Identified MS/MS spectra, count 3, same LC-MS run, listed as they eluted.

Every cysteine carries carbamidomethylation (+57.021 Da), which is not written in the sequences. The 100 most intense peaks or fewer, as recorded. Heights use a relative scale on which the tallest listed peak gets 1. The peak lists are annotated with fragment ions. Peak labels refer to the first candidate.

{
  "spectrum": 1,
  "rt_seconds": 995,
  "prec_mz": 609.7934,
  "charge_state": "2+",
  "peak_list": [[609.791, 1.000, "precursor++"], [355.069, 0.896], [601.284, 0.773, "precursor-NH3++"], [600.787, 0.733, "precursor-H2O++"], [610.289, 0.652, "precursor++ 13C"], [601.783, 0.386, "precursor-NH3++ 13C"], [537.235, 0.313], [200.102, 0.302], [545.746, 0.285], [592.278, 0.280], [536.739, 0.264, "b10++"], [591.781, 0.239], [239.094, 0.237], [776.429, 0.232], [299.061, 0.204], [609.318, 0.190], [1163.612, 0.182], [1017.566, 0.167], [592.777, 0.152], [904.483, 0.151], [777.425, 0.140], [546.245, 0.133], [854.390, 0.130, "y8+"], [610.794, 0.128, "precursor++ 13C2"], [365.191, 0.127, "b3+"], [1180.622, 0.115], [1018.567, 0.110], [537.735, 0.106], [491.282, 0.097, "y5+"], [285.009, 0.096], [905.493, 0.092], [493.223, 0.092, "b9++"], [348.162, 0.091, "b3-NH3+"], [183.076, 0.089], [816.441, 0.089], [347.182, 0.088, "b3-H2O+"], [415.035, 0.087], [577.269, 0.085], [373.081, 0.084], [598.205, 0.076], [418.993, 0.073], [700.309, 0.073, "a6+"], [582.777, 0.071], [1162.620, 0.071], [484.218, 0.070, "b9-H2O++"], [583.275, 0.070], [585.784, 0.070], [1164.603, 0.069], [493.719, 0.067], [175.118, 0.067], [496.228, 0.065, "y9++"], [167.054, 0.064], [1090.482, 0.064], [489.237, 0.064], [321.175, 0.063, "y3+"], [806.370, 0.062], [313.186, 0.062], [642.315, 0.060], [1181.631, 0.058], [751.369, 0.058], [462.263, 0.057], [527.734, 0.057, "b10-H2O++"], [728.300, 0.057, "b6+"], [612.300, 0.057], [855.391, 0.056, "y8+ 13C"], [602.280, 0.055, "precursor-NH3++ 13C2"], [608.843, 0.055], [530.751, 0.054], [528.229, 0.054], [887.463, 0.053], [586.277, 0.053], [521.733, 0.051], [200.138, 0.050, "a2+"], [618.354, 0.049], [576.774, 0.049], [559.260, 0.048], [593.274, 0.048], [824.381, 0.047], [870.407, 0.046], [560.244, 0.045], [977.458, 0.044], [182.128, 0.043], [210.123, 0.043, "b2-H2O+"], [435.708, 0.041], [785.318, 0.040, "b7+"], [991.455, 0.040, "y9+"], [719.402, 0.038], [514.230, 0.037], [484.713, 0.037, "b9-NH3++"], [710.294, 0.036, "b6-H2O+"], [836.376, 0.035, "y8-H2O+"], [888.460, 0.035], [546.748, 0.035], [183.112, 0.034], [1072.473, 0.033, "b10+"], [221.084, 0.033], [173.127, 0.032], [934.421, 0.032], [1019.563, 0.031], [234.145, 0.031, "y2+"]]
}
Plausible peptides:
1) QVHPDIGISSK with a calcium ion in place of two protons (+37.947 Da) (unlocalised) - 0.90
Observed mass: 1217.572 Da

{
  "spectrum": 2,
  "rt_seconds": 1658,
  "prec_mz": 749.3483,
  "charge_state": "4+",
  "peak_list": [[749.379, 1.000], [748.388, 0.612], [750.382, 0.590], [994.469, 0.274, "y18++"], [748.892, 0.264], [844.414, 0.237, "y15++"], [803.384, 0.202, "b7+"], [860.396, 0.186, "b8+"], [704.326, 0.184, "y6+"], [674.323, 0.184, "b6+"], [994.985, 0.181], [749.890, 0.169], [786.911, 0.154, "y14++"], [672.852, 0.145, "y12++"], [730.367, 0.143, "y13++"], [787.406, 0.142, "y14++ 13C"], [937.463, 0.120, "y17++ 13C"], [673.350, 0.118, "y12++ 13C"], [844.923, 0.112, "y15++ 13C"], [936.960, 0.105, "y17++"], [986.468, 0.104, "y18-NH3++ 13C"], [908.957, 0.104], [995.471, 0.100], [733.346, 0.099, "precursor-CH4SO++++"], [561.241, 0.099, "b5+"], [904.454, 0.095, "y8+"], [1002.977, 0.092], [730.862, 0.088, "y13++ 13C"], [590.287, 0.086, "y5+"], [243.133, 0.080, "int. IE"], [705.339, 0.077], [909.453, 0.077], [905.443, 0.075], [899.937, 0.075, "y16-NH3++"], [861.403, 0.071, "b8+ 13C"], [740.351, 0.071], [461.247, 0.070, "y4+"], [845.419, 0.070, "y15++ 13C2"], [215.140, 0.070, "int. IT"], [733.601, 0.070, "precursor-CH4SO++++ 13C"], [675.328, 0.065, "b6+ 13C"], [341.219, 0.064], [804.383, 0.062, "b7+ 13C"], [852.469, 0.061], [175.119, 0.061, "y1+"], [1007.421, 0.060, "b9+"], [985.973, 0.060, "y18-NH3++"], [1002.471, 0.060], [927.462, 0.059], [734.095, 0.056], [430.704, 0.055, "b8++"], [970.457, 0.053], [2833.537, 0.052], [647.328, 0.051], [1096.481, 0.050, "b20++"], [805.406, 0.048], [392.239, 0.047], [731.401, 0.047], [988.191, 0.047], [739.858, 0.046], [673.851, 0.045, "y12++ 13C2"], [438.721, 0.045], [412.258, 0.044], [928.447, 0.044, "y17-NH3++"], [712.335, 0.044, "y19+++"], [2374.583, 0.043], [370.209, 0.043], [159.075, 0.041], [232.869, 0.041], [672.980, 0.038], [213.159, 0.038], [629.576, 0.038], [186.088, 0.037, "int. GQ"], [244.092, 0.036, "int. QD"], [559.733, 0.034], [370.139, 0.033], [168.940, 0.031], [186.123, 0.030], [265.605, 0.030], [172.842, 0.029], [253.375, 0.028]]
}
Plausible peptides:
1) SMRDAIEGM(+15.99)N(+0.98)GQDLDGRNITVNEAQSR - 0.98
PTMs: oxidation on M9 and deamidation on N10; Mass error: +2.5 ppm; Protein match: Glycine-rich RNA-binding protein-like (LOC104249507, Q40425); Observed mass: 2993.364 Da

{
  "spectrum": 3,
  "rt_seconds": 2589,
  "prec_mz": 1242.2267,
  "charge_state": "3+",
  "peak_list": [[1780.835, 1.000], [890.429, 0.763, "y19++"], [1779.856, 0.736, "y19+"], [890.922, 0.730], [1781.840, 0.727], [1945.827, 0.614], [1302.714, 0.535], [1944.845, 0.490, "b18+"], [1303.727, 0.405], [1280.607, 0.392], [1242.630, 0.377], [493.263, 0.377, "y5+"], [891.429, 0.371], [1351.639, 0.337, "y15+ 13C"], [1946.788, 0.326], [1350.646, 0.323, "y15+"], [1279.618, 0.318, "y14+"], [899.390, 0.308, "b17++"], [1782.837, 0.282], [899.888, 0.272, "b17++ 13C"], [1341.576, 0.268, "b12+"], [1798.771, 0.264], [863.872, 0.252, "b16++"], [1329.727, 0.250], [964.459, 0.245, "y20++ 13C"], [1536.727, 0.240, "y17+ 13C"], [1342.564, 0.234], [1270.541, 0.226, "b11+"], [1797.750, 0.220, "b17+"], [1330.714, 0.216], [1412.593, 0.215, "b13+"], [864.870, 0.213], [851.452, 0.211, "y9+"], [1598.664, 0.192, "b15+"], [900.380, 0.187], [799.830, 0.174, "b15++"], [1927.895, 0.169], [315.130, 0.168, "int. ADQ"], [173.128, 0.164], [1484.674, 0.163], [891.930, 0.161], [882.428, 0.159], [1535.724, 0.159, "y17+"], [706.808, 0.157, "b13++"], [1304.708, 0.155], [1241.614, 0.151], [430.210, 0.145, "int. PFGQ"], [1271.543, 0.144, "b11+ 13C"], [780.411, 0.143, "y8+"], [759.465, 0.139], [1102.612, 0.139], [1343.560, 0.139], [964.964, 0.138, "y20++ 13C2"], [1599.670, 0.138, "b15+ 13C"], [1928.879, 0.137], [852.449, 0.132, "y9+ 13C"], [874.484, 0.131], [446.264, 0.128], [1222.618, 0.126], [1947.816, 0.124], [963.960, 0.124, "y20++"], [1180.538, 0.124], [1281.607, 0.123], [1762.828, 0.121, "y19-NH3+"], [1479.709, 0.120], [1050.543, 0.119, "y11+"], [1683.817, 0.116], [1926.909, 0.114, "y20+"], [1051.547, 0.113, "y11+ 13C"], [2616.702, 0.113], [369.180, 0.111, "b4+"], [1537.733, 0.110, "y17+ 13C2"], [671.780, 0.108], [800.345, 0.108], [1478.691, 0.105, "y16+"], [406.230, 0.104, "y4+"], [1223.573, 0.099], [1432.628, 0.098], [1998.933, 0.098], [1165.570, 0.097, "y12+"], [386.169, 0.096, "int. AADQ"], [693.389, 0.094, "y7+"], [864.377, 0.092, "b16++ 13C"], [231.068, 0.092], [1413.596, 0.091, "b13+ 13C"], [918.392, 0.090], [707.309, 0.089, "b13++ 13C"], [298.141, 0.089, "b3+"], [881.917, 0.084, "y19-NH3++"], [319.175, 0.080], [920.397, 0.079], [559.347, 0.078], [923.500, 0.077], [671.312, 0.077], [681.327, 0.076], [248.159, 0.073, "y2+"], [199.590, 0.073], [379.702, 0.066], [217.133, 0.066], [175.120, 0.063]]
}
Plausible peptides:
1) APEAAWNHDMFAAADQAFPFGQAGGDQAASSISTGTK selected as M+1 - 0.85
PTMs: none; Protein match: ALY protein (aly, Q68VB5); Observed mass: 3723.658 Da (M+1 peak)

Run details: The sample comes from Nicotiana benthamiana. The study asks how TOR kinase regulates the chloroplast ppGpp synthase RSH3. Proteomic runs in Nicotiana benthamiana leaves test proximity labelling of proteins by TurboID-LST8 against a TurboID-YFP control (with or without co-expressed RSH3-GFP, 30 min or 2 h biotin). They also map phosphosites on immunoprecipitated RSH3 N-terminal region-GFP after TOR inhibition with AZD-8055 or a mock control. Conditions of this sample: material: leaf. Protease used: trypsin. Spectra from Q Exactive, fragmentation method HCD.